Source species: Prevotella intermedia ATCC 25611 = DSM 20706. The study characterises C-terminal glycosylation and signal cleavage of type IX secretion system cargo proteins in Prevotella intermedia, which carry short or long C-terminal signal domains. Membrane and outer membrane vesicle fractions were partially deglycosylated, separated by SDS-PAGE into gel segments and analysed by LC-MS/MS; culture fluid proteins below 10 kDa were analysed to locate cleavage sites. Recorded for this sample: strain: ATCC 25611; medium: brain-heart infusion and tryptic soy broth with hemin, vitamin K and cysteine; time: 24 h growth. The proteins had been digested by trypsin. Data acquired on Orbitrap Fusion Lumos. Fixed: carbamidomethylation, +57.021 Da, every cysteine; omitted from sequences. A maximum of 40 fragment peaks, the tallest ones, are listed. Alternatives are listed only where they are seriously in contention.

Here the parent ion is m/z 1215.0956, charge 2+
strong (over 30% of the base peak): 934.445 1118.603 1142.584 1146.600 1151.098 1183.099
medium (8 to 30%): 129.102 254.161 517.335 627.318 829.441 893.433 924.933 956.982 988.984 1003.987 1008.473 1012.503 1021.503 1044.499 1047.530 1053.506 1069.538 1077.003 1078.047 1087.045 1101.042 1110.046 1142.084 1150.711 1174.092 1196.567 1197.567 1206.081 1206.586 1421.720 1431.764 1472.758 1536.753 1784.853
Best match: RPGLMYTDLVM(ox)KDM(ox)NDKEIK (probable, 90%)
Modifications: oxidation on M11 and oxidation on M14
Formula: C103H173N27O34S3
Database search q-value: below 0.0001
Neutral mass: 2428.177 Da
Peak labels:
1183.099: precursor-CH4SO²⁺
934.445: b8
1146.600: b10
1118.603: a10
517.335: y4
254.161: b2
1206.586: precursor-NH3²⁺
1472.758: b13-CH4SO
1047.530: b9
829.441: y7-CH4SO
1206.081: precursor-H2O²⁺
893.433: y7
1536.753: b13
129.102: y1-H2O
1421.720: b12
1008.473: y8